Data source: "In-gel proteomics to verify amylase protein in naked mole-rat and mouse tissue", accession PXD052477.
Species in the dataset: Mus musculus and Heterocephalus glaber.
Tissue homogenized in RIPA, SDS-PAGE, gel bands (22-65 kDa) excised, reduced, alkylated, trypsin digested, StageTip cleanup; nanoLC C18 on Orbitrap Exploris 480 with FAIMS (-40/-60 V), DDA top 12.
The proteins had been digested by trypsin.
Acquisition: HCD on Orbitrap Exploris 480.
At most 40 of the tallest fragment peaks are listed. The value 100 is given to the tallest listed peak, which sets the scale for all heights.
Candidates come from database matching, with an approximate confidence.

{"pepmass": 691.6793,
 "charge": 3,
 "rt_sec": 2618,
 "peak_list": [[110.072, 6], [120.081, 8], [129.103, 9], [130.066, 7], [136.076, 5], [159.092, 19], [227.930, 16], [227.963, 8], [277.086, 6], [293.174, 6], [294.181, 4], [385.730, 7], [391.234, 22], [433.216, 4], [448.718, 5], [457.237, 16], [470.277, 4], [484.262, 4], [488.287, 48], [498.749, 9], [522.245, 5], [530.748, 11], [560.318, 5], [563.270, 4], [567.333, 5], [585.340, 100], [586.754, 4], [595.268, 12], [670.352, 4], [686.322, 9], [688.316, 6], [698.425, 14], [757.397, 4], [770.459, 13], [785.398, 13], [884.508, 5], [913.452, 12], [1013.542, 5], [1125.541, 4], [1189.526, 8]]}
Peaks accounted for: 294.18 y(2), 391.23 y(3), 488.29 y(4), 585.34 y(5), 293.17 y(5)^2, 698.43 y(6), 884.51 y(7), 1013.54 y(8), 484.26 b(4), 686.32 b(6), 785.40 b(7), 913.45 b(8), 457.24 b(8)^2, 530.75 b(9)^2, 1189.53 b(10), 595.27 b(10)^2, 688.32 b(11)^2, 129.10 y(1)-H2O, 470.28 y(4)-H2O, 448.72 b(8)-NH3^2, 586.75 b(10)-NH3^2, 757.40 a(7), 670.35 precursor-CH4SO^3, 277.09 int. M[Oxidation]E, 110.07 imm. H, 120.08 imm. F, 159.09 imm. W
Interpretation: KAHFSDVQM[Oxidation]EWLPPPFK (confident)
Formula: C98H141N23O25S | Precursor mass error: -1.4 ppm | Matched intensity: 80% | Cleavages seen: 11 of 16 | Measured neutral mass: 2072.016 Da | Order taken from the database: K1-F4, S5-D6, F16-K17